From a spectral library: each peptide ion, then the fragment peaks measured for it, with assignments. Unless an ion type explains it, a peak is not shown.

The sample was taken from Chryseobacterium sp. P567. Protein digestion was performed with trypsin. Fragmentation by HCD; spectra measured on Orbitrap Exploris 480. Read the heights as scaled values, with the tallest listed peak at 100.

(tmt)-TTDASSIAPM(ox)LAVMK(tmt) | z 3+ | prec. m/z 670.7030
1. 217.100 (5) (internal-PM(ox)-CO)
2. 230.170 (24) (whole tag)
3. 233.132 (4) (internal-M(ox)L-CO)
4. 245.095 (85) (internal-PM(ox))
5. 261.126 (4) (internal-M(ox)L)
6. 316.132 (3) (internal-APM(ox))
7. 331.218 (4) (b1)
8. 332.164 (5) (internal-M(ox)LA)
9. 358.180 (31) (internal-PM(ox)L)
10. 376.276 (50) (y1)
11. 429.217 (24) (internal-IAPM(ox))
12. 485.802 (11) (y7-CH4SO(2+))
13. 507.316 (96) (y2)
14. 517.801 (19) (y7(2+))
15. 528.285 (5) (internal-PM(ox)LAV)
16. 547.292 (31) (b3)
17. 601.351 (17) (y9-NH3(2+))
18. 606.384 (76) (y3)
19. 618.329 (14) (b4)
20. 677.422 (72) (y4)
21. 687.350 (11) (b5-H2O)
22. 705.361 (22) (b5)
23. 764.397 (12) (a6)
24. 774.382 (49) (b6-H2O)
25. 790.505 (44) (y5)
26. 792.393 (89) (b6)
27. 873.542 (9) (y6-CH4SO)
28. 877.481 (17) (a7)
29. 887.466 (22) (b7-H2O)
30. 905.477 (53) (b7)
31. 937.544 (3) (y6)
32. 948.521 (7) (a8)
33. 958.505 (5) (b8-H2O)
34. 970.594 (31) (y7-CH4SO)
35. 976.514 (100) (b8)
36. 1034.593 (12) (y7)
37. 1041.632 (4) (y8-CH4SO)
Certainty: 0.98

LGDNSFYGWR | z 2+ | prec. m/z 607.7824
1. 112.087 (4) (imm(R-NH3))
2. 120.081 (15) (imm(F))
3. 136.076 (20) (imm(Y))
4. 143.118 (20) (a2)
5. 145.061 (3) (internal-GD-CO)
6. 158.092 (11) (y1-NH3)
7. 159.091 (14) (imm(W))
8. 171.113 (31) (b2)
9. 173.056 (6) (internal-GD)
10. 175.119 (47) (y1)
11. 216.112 (4) (internal-GW-CO)
12. 230.077 (11) (internal-DN)
13. 244.108 (14) (internal-GW)
14. 286.139 (16) (b3)
15. 287.099 (6) (internal-GDN)
16. 299.098 (7) (internal-DNS-H2O)
17. 317.108 (5) (internal-DNS)
18. 344.171 (12) (y2-NH3)
19. 349.150 (5) (internal-NSF)
20. 361.197 (10) (y2)
21. 374.131 (5) (internal-GDNS)
22. 383.155 (4) (b4-NH3)
23. 401.193 (14) (y3-NH3)
24. 418.220 (57) (y3)
25. 564.256 (17) (y4-NH3)
26. 581.283 (88) (y4)
27. 711.323 (4) (y5-NH3)
28. 728.351 (64) (y5)
29. 797.370 (5) (y6-H2O)
30. 815.382 (55) (y6)
31. 911.414 (4) (y7-H2O)
32. 912.398 (14) (y7-NH3)
33. 929.425 (55) (y7)
34. 1027.426 (9) (y8-NH3)
35. 1044.452 (34) (y8)
36. 1083.462 (11) (y9-H2O)
37. 1084.448 (34) (y9-NH3)
38. 1101.473 (100) (y9)
Certainty: 0.99